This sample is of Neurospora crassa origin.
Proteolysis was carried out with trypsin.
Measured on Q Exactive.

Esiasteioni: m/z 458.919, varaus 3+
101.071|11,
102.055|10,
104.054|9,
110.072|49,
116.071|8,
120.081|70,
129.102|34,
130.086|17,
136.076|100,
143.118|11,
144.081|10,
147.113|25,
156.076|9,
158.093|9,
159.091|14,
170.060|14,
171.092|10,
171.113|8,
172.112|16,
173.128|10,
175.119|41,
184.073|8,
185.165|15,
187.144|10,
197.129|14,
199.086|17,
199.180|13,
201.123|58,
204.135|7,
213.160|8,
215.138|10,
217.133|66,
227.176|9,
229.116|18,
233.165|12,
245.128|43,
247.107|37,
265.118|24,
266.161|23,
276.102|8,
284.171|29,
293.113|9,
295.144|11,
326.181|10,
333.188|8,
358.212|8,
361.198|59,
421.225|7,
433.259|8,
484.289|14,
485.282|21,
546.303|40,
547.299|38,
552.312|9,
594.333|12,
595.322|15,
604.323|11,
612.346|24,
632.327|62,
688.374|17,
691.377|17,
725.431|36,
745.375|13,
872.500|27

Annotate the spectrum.
147.113 -> y1 | 284.171 -> y2 | 484.289 -> y4 | 612.346 -> y5 | 725.431 -> y6 | 872.500 -> y7 | 485.282 -> y8 2+ | 293.113 -> b2 | 129.102 -> y1-H2O | 130.086 -> y1-NH3 | 266.161 -> y2-H2O | 594.333 -> y5-H2O | 595.322 -> y5-NH3 | 102.055 -> a1 | 265.118 -> a2 | 358.212 -> LPF internal | 101.071 -> immonium Q | 110.072 -> immonium H | 120.081 -> immonium F | 136.076 -> immonium Y

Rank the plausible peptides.
1. EYLPFIQSLHK, probability 99%

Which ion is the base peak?
m/z 136.076 represents immonium Y, namely the immonium ion of tyrosine.